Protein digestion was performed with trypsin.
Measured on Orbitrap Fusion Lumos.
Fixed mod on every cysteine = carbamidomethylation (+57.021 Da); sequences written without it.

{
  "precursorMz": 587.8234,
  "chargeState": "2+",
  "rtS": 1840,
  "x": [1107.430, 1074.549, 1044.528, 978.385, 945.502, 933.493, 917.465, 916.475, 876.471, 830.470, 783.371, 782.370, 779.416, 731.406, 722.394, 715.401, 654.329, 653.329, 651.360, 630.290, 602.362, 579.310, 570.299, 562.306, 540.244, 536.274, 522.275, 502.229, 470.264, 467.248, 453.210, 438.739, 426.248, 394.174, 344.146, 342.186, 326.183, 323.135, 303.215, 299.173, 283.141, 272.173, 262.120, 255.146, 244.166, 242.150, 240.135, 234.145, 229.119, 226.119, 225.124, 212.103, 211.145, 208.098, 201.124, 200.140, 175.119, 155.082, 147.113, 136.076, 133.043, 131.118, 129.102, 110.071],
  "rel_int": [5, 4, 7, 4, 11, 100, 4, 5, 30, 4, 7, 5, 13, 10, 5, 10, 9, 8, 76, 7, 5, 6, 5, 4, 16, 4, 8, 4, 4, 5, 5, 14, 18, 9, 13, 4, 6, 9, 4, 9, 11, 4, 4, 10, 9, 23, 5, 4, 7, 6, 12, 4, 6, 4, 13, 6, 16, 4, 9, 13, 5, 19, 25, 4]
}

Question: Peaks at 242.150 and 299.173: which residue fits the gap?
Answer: A gap of 57.023 fits glycine (G), residue mass 57.021.

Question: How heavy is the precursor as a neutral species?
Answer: 1173.632 Da, from (m/z − 1.00728) × 2.

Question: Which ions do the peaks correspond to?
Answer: 175.119 y1, 272.173 y2, 426.248 y4, 651.360 y6, 326.183 y6++, 722.394 y7, 779.416 y8, 876.471 y9, 438.739 y9++, 933.493 y10, 467.248 y10++, 242.150 b2, 299.173 b3, 255.146 y2-NH3, 1044.528 y11-NH3, 225.124 b2-NH3, 579.310 prec-NH3++, 155.082 int GP, 212.103 int GPG, 226.119 int PQ, 283.141 int QGP

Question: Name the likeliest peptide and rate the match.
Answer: LQGPGAPQPGPR [0.99]
Further peaks fit a co-eluting peptide: VEDVEALDRK/2 at m/z 587.31, with 147.113 y1, 229.119 b2, 303.215 y2, 344.146 b3, 602.362 y5, 731.406 y6, 830.470 y7, 945.502 y8, 1074.549 y9